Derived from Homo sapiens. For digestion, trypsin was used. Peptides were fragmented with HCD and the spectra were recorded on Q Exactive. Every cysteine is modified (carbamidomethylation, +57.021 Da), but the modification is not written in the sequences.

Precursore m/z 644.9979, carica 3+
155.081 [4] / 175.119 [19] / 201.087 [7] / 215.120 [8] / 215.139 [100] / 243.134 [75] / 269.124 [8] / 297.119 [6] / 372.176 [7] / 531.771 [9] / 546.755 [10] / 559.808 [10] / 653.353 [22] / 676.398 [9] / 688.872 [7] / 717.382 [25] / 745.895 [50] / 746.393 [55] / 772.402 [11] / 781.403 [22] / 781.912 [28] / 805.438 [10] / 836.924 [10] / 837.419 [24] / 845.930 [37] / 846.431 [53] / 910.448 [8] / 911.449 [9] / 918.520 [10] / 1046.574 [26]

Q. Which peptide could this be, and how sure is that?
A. LEEAGGATSAQIEMNKKR (prob. 99%)

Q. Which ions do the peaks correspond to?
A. [(215.139, "a(2)"), (243.134, "b(2)"), (746.393, "y(14)++ 13C"), (846.431, "y(16)++ 13C"), (745.895, "y(14)++"), (845.930, "y(16)++"), (1046.574, "y(8)"), (717.382, "y(13)++"), (837.419, "y(16)-NH3++"), (781.403, "y(15)++"), (653.353, "y(11)++"), (175.119, "y(1)"), (772.402, "y(15)-H2O++"), (918.520, "y(7)"), (836.924, "y(16)-H2O++"), (805.438, "y(6)"), (676.398, "y(5)"), (910.448, "y(17)++"), (201.087, "internal-EA"), (372.176, "b(3)"), (688.872, "y(12)++")]

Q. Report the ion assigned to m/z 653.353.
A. The peak at m/z 653.353 is y(11)++: the last 11 residues (TSAQIEMNKKR), charge 2+.

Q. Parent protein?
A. Myosin-2 (MYH2, Q9UKX2), residues 1156 to 1173; the same sequence is also encoded elsewhere (other genes: 2).